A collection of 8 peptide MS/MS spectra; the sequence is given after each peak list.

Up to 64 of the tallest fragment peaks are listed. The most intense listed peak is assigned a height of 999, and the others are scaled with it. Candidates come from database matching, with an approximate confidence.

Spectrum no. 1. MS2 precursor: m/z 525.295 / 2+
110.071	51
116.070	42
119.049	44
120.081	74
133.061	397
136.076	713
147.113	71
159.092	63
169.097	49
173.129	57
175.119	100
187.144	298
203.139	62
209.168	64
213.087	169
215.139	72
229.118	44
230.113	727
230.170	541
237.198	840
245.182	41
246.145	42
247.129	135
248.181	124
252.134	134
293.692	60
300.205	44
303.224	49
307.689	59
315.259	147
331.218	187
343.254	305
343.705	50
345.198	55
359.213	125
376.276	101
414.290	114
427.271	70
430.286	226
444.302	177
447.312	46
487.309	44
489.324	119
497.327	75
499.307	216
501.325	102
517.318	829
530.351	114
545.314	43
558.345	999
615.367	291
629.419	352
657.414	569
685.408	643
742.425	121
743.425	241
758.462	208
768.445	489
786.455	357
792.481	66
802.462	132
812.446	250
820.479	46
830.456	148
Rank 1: [+229.1629]-TINVYPN
Match probability: 0.98
Other possibilities: n/a
Peak identities:
110.071	51	n/a
116.070	42	n/a
119.049	44	n/a
120.081	74	n/a
133.061	397	y1
136.076	713	immonium Y
147.113	71	n/a
159.092	63	n/a
169.097	49	n/a
173.129	57	n/a
175.119	100	n/a
187.144	298	n/a
203.139	62	n/a
209.168	64	n/a
213.087	169	y2-NH3
215.139	72	n/a
229.118	44	n/a
230.113	727	y2
230.170	541	cleaved tag
237.198	840	n/a
245.182	41	n/a
246.145	42	n/a
247.129	135	n/a
248.181	124	n/a
252.134	134	n/a
293.692	60	n/a
300.205	44	n/a
303.224	49	a1
307.689	59	n/a
315.259	147	n/a
331.218	187	b1
343.254	305	n/a
343.705	50	n/a
345.198	55	n/a
359.213	125	n/a
376.276	101	n/a
414.290	114	n/a
427.271	70	n/a
430.286	226	n/a
444.302	177	b2
447.312	46	n/a
487.309	44	n/a
489.324	119	n/a
497.327	75	n/a
499.307	216	n/a
501.325	102	n/a
517.318	829	n/a
530.351	114	a3
545.314	43	n/a
558.345	999	b3
615.367	291	n/a
629.419	352	a4
657.414	569	b4
685.408	643	n/a
742.425	121	n/a
743.425	241	n/a
758.462	208	n/a
768.445	489	n/a
786.455	357	n/a
792.481	66	a5
802.462	132	b5-H2O
812.446	250	n/a
820.479	46	b5
830.456	148	n/a

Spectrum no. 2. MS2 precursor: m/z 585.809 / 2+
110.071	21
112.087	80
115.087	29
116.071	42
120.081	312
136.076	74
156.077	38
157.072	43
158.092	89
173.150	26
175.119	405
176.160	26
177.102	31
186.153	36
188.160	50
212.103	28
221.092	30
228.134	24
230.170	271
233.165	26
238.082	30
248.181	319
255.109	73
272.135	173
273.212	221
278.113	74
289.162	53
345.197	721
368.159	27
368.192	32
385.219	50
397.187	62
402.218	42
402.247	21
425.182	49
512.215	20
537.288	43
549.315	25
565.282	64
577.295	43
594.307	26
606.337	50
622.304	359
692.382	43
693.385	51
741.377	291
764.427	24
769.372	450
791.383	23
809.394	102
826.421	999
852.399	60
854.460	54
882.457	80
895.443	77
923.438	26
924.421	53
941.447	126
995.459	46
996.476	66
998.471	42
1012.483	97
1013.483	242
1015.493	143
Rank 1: [+229.1629]-N[+0.9840]GYGFINR
Match probability: 0.99
Other possibilities: n/a
Peak identities:
110.071	21	n/a
112.087	80	immonium R-NH3
115.087	29	n/a
116.071	42	n/a
120.081	312	immonium F
136.076	74	immonium Y
156.077	38	n/a
157.072	43	n/a
158.092	89	y1-NH3
173.150	26	n/a
175.119	405	y1
176.160	26	n/a
177.102	31	n/a
186.153	36	n/a
188.160	50	n/a
212.103	28	n/a
221.092	30	GY internal
228.134	24	IN internal
230.170	271	cleaved tag
233.165	26	n/a
238.082	30	n/a
248.181	319	n/a
255.109	73	n/a
272.135	173	y2-NH3
273.212	221	n/a
278.113	74	GYG internal
289.162	53	y2
345.197	721	b1
368.159	27	YGF internal
368.192	32	n/a
385.219	50	y3-NH3
397.187	62	n/a
402.218	42	b2
402.247	21	y3
425.182	49	GYGF internal
512.215	20	n/a
537.288	43	a3
549.315	25	y4
565.282	64	b3
577.295	43	p-NH3++
594.307	26	a4
606.337	50	y5
622.304	359	b4
692.382	43	n/a
693.385	51	n/a
741.377	291	a5
764.427	24	n/a
769.372	450	b5
791.383	23	n/a
809.394	102	y7-NH3
826.421	999	y7
852.399	60	n/a
854.460	54	a6
882.457	80	b6
895.443	77	n/a
923.438	26	n/a
924.421	53	n/a
941.447	126	n/a
995.459	46	n/a
996.476	66	n/a
998.471	42	n/a
1012.483	97	n/a
1013.483	242	n/a
1015.493	143	n/a

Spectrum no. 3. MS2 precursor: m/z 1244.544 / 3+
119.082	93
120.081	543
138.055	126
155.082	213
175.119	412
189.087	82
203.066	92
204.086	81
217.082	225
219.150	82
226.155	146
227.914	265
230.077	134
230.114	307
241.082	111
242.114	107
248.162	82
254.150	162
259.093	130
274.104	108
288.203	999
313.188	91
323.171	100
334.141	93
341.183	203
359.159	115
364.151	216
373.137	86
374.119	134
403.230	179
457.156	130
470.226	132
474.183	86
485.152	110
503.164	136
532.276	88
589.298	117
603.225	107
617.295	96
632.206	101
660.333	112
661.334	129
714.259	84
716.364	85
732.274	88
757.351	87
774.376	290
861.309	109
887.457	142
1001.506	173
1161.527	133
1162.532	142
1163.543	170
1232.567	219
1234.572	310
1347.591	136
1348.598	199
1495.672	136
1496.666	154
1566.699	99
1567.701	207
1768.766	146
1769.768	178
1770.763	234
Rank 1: TQEDEEEISTSPGVSEFVSDAFDAC[+57.0215]NLNQEDLR
Match probability: 0.99
Other possibilities: n/a
Peak identities:
119.082	93	n/a
120.081	543	immonium F
138.055	126	n/a
155.082	213	PG internal
175.119	412	y1
189.087	82	ST internal
203.066	92	SD internal
204.086	81	n/a
217.082	225	SE internal
219.150	82	n/a
226.155	146	n/a
227.914	265	n/a
230.077	134	n/a
230.114	307	b2
241.082	111	EE-H2O internal
242.114	107	SPG internal
248.162	82	n/a
254.150	162	PGV internal
259.093	130	EE internal
274.104	108	SDA internal
288.203	999	y2
313.188	91	n/a
323.171	100	n/a
334.141	93	DAF internal
341.183	203	SPGV internal
359.159	115	b3
364.151	216	SEF internal
373.137	86	QED internal
374.119	134	EDE internal
403.230	179	y3
457.156	130	b4-NH3
470.226	132	PGVSE internal
474.183	86	b4
485.152	110	n/a
503.164	136	EDEE internal
532.276	88	y4
589.298	117	n/a
603.225	107	b5
617.295	96	PGVSEF internal
632.206	101	n/a
660.333	112	y5
661.334	129	n/a
714.259	84	b6-H2O
716.364	85	n/a
732.274	88	b6
757.351	87	y6-NH3
774.376	290	y6
861.309	109	b7
887.457	142	y7
1001.506	173	y8
1161.527	133	y9
1162.532	142	y9 M+1
1163.543	170	y9 M+2
1232.567	219	y10
1234.572	310	n/a
1347.591	136	y11
1348.598	199	y11 M+1
1495.672	136	n/a
1496.666	154	n/a
1566.699	99	n/a
1567.701	207	n/a
1768.766	146	n/a
1769.768	178	n/a
1770.763	234	n/a

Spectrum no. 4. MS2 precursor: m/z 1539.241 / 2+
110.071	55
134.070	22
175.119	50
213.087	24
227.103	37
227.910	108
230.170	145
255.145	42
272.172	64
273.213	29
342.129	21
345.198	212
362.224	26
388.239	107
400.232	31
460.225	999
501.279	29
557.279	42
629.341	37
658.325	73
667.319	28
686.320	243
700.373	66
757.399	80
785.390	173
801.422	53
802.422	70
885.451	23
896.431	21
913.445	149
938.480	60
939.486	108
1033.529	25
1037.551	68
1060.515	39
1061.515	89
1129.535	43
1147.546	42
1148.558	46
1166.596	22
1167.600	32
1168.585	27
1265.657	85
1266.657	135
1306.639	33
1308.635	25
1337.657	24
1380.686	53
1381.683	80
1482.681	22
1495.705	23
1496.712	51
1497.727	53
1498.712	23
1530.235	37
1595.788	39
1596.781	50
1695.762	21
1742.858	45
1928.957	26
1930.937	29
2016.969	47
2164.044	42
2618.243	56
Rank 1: [+229.1629]-DDPEVQFSWFVDDVEVHTAQTQPR via the M+3 peak
Match probability: 0.99
Other possibilities: n/a
Peak identities:
110.071	55	immonium H
134.070	22	n/a
175.119	50	y1
213.087	24	DP internal
227.103	37	PE internal
227.910	108	n/a
230.170	145	cleaved tag
255.145	42	y2-NH3
272.172	64	y2
273.213	29	n/a
342.129	21	DPE internal
345.198	212	b1
362.224	26	n/a
388.239	107	n/a
400.232	31	y3
460.225	999	b2
501.279	29	y4
557.279	42	b3
629.341	37	y5
658.325	73	a4
667.319	28	n/a
686.320	243	b4
700.373	66	y6
757.399	80	n/a
785.390	173	b5
801.422	53	y7
802.422	70	y7 M+1
885.451	23	a6
896.431	21	n/a
913.445	149	b6
938.480	60	y8
939.486	108	y8 M+1
1033.529	25	n/a
1037.551	68	y9
1060.515	39	b7
1061.515	89	b7 M+1
1129.535	43	b8-H2O
1147.546	42	b8
1148.558	46	b8 M+1
1166.596	22	y10
1167.600	32	y10 M+1
1168.585	27	n/a
1265.657	85	y11
1266.657	135	y11 M+1
1306.639	33	n/a
1308.635	25	n/a
1337.657	24	n/a
1380.686	53	y12
1381.683	80	y12 M+1
1482.681	22	n/a
1495.705	23	y13
1496.712	51	y13 M+1
1497.727	53	y13 M+2
1498.712	23	n/a
1530.235	37	n/a
1595.788	39	n/a
1596.781	50	n/a
1695.762	21	n/a
1742.858	45	n/a
1928.957	26	n/a
1930.937	29	n/a
2016.969	47	n/a
2164.044	42	n/a
2618.243	56	n/a

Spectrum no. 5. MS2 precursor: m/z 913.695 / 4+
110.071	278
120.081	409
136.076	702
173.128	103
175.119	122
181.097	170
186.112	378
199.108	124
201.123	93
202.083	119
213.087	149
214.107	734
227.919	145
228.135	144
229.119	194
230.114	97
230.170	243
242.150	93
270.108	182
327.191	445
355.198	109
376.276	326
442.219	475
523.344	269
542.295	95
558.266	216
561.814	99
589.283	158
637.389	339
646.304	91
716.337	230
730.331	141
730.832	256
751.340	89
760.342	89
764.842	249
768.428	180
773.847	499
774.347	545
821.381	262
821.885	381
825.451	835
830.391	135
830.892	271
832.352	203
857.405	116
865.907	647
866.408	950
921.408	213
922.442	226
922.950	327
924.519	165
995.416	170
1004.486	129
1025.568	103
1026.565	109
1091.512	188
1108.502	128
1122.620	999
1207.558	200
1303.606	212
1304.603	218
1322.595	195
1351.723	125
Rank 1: [+229.1629]-DEDQDYIVDHSIAIYLLNPDGLFTDYYGR via the M+2 peak
Match probability: 0.98
Other possibilities: n/a
Peak identities:
110.071	278	immonium H
120.081	409	immonium F
136.076	702	immonium Y
173.128	103	n/a
175.119	122	y1
181.097	170	n/a
186.112	378	n/a
199.108	124	n/a
201.123	93	n/a
202.083	119	n/a
213.087	149	n/a
214.107	734	n/a
227.919	145	n/a
228.135	144	n/a
229.119	194	n/a
230.114	97	n/a
230.170	243	cleaved tag
242.150	93	n/a
270.108	182	PDG internal
327.191	445	n/a
355.198	109	n/a
376.276	326	n/a
442.219	475	n/a
523.344	269	n/a
542.295	95	n/a
558.266	216	y4
561.814	99	n/a
589.283	158	n/a
637.389	339	n/a
646.304	91	n/a
716.337	230	n/a
730.331	141	b10++
730.832	256	b10++ M+1
751.340	89	n/a
760.342	89	n/a
764.842	249	b11-H2O++
768.428	180	n/a
773.847	499	b11++
774.347	545	y6
821.381	262	b12-H2O++
821.885	381	b12-NH3++
825.451	835	n/a
830.391	135	b12++
830.892	271	b12++ M+1
832.352	203	b5
857.405	116	b13-NH3++
865.907	647	b13++
866.408	950	b13++ M+1
921.408	213	y7
922.442	226	b14++
922.950	327	b14++ M+1
924.519	165	n/a
995.416	170	b6
1004.486	129	n/a
1025.568	103	n/a
1026.565	109	n/a
1091.512	188	y9
1108.502	128	b7
1122.620	999	n/a
1207.558	200	b8
1303.606	212	y11
1304.603	218	y11 M+1
1322.595	195	b9
1351.723	125	n/a

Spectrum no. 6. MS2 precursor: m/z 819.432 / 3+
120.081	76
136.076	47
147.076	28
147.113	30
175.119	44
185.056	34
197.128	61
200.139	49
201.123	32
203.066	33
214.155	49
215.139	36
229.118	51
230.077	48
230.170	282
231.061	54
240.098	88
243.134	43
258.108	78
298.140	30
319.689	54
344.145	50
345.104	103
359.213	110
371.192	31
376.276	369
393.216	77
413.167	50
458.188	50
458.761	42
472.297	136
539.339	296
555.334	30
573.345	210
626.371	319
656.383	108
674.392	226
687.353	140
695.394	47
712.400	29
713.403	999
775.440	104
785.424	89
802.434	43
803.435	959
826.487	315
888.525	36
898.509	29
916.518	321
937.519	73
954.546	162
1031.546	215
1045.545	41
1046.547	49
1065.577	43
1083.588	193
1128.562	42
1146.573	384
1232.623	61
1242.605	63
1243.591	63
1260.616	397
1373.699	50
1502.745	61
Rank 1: [+229.1629]-ELTTEIDN[+0.9840]NIEQISSYK[+229.1629]
Match probability: 0.95
Other possibilities: n/a
Peak identities:
120.081	76	n/a
136.076	47	immonium Y
147.076	28	n/a
147.113	30	n/a
175.119	44	n/a
185.056	34	n/a
197.128	61	LT-H2O internal
200.139	49	n/a
201.123	32	IS internal
203.066	33	DN[+0.9840]-CO internal
214.155	49	n/a
215.139	36	LT internal
229.118	51	ID internal
230.077	48	N[+0.9840]N internal
230.170	282	cleaved tag
231.061	54	DN[+0.9840] internal
240.098	88	EQ-H2O internal
243.134	43	EI internal
258.108	78	EQ internal
298.140	30	n/a
319.689	54	n/a
344.145	50	IDN[+0.9840] internal
345.104	103	DN[+0.9840]N internal
359.213	110	b1
371.192	31	IEQ internal
376.276	369	y1
393.216	77	n/a
413.167	50	n/a
458.188	50	IDN[+0.9840]N internal
458.761	42	n/a
472.297	136	b2
539.339	296	y2
555.334	30	b3-H2O
573.345	210	b3
626.371	319	y3
656.383	108	b4-H2O
674.392	226	b4
687.353	140	n/a
695.394	47	y4-H2O
712.400	29	n/a
713.403	999	y4
775.440	104	a5
785.424	89	b5-H2O
802.434	43	n/a
803.435	959	b5
826.487	315	y5
888.525	36	a6
898.509	29	b6-H2O
916.518	321	b6
937.519	73	y6-NH3
954.546	162	y6
1031.546	215	b7
1045.545	41	n/a
1046.547	49	n/a
1065.577	43	y7-H2O
1083.588	193	y7
1128.562	42	b8-H2O
1146.573	384	b8
1232.623	61	a9
1242.605	63	b9-H2O
1243.591	63	b9-NH3
1260.616	397	b9
1373.699	50	b10
1502.745	61	b11

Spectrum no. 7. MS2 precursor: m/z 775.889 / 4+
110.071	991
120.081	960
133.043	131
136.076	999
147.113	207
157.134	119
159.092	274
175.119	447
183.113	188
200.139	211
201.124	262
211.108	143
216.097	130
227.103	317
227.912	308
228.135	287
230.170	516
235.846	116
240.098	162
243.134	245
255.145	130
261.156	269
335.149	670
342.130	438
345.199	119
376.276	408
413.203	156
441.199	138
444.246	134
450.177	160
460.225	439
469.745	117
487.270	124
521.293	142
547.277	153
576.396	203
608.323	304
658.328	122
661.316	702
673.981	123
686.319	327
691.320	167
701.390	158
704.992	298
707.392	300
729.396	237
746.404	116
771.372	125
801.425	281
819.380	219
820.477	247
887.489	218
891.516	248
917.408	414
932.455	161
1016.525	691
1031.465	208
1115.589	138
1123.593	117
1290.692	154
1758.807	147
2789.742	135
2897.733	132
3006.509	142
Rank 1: [+229.1629]-GMENLLEVQVPEDVEQQLQQLDC[+57.0215]R via the M+1 peak
Match probability: 0.90
Other possibilities: n/a
Peak identities:
110.071	991	n/a
120.081	960	n/a
133.043	131	immonium C(cam)
136.076	999	n/a
147.113	207	n/a
157.134	119	n/a
159.092	274	n/a
175.119	447	y1
183.113	188	n/a
200.139	211	n/a
201.124	262	n/a
211.108	143	n/a
216.097	130	n/a
227.103	317	n/a
227.912	308	n/a
228.135	287	n/a
230.170	516	cleaved tag
235.846	116	n/a
240.098	162	n/a
243.134	245	n/a
255.145	130	n/a
261.156	269	n/a
335.149	670	y2
342.130	438	PED internal
345.199	119	n/a
376.276	408	n/a
413.203	156	n/a
441.199	138	VPED internal
444.246	134	n/a
450.177	160	y3
460.225	439	n/a
469.745	117	n/a
487.270	124	n/a
521.293	142	n/a
547.277	153	b3
576.396	203	n/a
608.323	304	n/a
658.328	122	n/a
661.316	702	b4
673.981	123	n/a
686.319	327	n/a
691.320	167	y5
701.390	158	n/a
704.992	298	n/a
707.392	300	n/a
729.396	237	n/a
746.404	116	n/a
771.372	125	p-NH3++++
801.425	281	n/a
819.380	219	y6
820.477	247	n/a
887.489	218	b6
891.516	248	n/a
917.408	414	n/a
932.455	161	y7
1016.525	691	b7
1031.465	208	n/a
1115.589	138	b8
1123.593	117	n/a
1290.692	154	n/a
1758.807	147	n/a
2789.742	135	n/a
2897.733	132	n/a
3006.509	142	n/a

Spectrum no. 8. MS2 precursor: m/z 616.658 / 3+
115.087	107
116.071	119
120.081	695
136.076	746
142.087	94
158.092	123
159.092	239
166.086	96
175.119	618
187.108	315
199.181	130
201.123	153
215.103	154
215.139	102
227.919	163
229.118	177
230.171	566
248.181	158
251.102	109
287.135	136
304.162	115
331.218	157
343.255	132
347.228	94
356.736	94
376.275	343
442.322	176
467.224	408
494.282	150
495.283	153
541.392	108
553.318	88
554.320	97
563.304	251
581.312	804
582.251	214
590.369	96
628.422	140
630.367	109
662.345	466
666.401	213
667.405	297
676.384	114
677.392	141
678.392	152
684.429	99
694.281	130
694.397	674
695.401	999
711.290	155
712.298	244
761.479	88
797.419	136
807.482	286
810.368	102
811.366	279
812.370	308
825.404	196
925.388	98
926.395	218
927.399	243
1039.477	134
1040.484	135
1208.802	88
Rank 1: [+229.1629]-TYSLLLDVEDYER via the M+3 peak
Match probability: 0.99
Other possibilities: n/a
Peak identities:
115.087	107	n/a
116.071	119	n/a
120.081	695	n/a
136.076	746	immonium Y
142.087	94	n/a
158.092	123	y1-NH3
159.092	239	n/a
166.086	96	n/a
175.119	618	y1
187.108	315	n/a
199.181	130	n/a
201.123	153	n/a
215.103	154	n/a
215.139	102	n/a
227.919	163	n/a
229.118	177	n/a
230.171	566	cleaved tag
248.181	158	n/a
251.102	109	n/a
287.135	136	y2-NH3
304.162	115	y2
331.218	157	b1
343.255	132	n/a
347.228	94	n/a
356.736	94	n/a
376.275	343	n/a
442.322	176	n/a
467.224	408	y3
494.282	150	b2
495.283	153	n/a
541.392	108	n/a
553.318	88	a3
554.320	97	a3 M+1
563.304	251	b3-H2O
581.312	804	b3
582.251	214	y4
590.369	96	n/a
628.422	140	n/a
630.367	109	n/a
662.345	466	n/a
666.401	213	a4
667.405	297	a4 M+1
676.384	114	b4-H2O
677.392	141	b4-H2O M+1
678.392	152	b4-H2O M+2
684.429	99	n/a
694.281	130	n/a
694.397	674	b4
695.401	999	b4 M+1
711.290	155	y5
712.298	244	y5 M+1
761.479	88	n/a
797.419	136	n/a
807.482	286	b5
810.368	102	y6
811.366	279	y6 M+1
812.370	308	y6 M+2
825.404	196	n/a
925.388	98	y7
926.395	218	y7 M+1
927.399	243	y7 M+2
1039.477	134	n/a
1040.484	135	n/a
1208.802	88	n/a

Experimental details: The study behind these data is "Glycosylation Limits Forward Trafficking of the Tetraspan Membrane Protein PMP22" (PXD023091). Derived from Homo sapiens. Sample details: strain: HEK293; material: cell lysate; treatment: anti-myc co-immunoprecipitation (PMP22 bait); extract: anti-myc immunoprecipitate; method: TMT 6-plex, MudPIT LC-MS/MS. Protein cleavage by trypsin. Fragmentation type: HCD.